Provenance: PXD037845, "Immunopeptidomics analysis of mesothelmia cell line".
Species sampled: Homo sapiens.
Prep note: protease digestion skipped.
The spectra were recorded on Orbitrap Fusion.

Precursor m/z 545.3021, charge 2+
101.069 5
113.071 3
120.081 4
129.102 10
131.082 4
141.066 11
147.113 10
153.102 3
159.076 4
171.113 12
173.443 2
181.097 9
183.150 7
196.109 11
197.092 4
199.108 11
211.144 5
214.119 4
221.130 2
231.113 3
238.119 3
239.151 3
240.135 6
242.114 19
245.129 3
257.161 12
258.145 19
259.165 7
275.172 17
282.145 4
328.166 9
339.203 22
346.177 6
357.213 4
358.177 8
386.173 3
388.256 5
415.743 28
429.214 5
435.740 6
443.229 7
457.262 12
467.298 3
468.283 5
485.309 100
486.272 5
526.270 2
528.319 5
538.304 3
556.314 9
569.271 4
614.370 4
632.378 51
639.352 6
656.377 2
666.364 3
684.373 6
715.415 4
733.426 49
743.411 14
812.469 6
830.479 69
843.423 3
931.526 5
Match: GTTPTFPIQK
Match probability: 99%
Competing matches: -
Mass error: +2.8 ppm | Bonds covered: 8 of 9 | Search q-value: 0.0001 | From protein: Probable ATP-dependent RNA helicase DHX40 (DHX40, Q8IX18) | Residues: 48-57 | Organism: Homo sapiens | Residues whose order the peaks leave open: G1-T2
Ion assignments: Imm-F 120.08; y1-H2O 129.10; a2 131.08; b2-H2O 141.07; y1 147.11; b2 159.08; internal TP-CO 171.11; internal TP-H2O 181.10; internal PI-CO 183.15; internal TP 199.11; internal PI 211.14; b3-H2O 242.11; internal FP 245.13; y2-H2O 257.16; y2-NH3 258.15; y2 275.17; internal PTF-H2O 328.17; internal PIQ 339.20; internal PTF 346.18; y3 388.26; y7^2 415.74; internal PTFP 443.23; y8-H2O^2 457.26; y4-H2O 467.30; y4-NH3 468.28; y4 485.31; internal FPIQ 486.27; internal PTFPI 556.31; y5 632.38; internal PTFPIQ 684.37; y6-H2O 715.42; y6 733.43; y7-H2O 812.47; y7 830.48; y8 931.53